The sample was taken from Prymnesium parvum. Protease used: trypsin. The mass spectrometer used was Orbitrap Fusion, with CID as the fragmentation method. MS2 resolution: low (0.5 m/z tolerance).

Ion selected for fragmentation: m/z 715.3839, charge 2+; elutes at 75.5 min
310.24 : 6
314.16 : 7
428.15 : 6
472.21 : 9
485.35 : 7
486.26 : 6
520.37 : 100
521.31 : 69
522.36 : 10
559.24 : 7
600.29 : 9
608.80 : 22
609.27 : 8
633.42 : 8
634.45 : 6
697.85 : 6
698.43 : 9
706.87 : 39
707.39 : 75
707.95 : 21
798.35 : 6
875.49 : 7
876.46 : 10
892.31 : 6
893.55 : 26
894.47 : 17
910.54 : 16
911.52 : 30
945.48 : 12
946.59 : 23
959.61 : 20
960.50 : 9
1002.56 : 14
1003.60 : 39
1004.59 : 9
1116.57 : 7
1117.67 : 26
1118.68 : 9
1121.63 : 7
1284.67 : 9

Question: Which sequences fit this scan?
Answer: VDVNGPNTLPLYK
Estimated probability: 99%
Not ruled out: -

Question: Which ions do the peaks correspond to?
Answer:
  310.24 y2
  314.16 b3
  428.15 b4
  485.35 b5
  520.37 y4
  608.80 y11^2+
  633.42 y5
  706.87 precursor-H2O^2+
  892.31 b9-H2O
  893.55 b9-NH3
  894.47 b9-NH3 13C
  910.54 b9
  945.48 y8
  1002.56 y9
  1116.57 y10

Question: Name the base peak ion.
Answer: At m/z 520.37 the ion is y4, which denotes the last 4 residues (PLYK), charge 1+.

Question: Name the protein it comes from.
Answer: Glutathione peroxidase (AB1Y20_004737, A0AB34IZM6), residues 121 to 133.